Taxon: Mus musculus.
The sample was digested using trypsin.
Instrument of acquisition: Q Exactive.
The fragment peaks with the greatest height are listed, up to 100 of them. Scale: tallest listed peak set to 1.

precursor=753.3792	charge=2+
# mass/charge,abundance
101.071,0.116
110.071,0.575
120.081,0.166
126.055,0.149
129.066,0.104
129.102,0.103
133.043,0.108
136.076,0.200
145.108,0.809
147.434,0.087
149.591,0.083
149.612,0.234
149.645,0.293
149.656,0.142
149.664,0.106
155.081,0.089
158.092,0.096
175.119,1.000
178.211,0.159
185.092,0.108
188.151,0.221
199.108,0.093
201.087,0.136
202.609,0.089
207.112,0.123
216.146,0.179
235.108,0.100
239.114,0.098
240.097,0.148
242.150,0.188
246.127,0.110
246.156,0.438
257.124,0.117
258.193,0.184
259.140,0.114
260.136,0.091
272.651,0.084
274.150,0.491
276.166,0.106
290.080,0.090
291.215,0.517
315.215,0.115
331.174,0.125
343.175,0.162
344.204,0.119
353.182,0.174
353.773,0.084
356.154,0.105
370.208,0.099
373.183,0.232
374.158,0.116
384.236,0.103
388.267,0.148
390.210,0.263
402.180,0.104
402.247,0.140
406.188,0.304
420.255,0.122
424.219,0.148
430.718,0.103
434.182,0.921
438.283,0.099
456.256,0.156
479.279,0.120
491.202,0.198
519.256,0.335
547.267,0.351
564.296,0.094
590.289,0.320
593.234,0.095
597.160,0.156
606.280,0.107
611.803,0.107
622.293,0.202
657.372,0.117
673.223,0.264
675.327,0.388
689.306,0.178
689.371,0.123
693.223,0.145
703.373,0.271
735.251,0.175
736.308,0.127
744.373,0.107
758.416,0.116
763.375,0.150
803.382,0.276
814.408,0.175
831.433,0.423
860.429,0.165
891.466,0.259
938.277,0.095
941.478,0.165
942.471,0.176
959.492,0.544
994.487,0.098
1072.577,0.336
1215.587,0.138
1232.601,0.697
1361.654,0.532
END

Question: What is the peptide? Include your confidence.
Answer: [+144.1021]-EC[+57.0215]IQQLAENTR - almost certain, 99%

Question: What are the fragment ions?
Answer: 101.071 -> imm(Q) | 133.043 -> imm(C(cam)) | 145.108 -> whole tag | 158.092 -> y1-NH3 | 175.119 -> y1 | 201.087 -> internal AE | 242.150 -> internal IQ | 246.156 -> a1 | 257.124 -> internal QQ | 259.140 -> y2-NH3 | 274.150 -> b1 | 276.166 -> y2 | 370.208 -> internal IQQ | 373.183 -> y3-NH3 | 390.210 -> y3 | 402.180 -> internal C[+57.0215]IQ | 406.188 -> a2 | 434.182 -> b2 | 519.256 -> y4 | 547.267 -> b3 | 590.289 -> y5 | 675.327 -> b4 | 703.373 -> y6 | 744.373 -> p-H2O 2+ | 803.382 -> b5 | 814.408 -> y7-NH3 | 831.433 -> y7 | 941.478 -> y8-H2O | 942.471 -> y8-NH3 | 959.492 -> y8 | 1072.577 -> y9 | 1215.587 -> y10-NH3 | 1232.601 -> y10

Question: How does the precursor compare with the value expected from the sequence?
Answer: We calculate m/z 753.3786, so the error is +0.8 ppm.

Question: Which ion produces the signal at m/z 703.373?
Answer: Identity of m/z 703.373: y6 - the last 6 residues (LAENTR), charge 1+.

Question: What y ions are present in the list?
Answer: y1, y2, y3, y4, y5, y6, y7, y8, y9 and y10.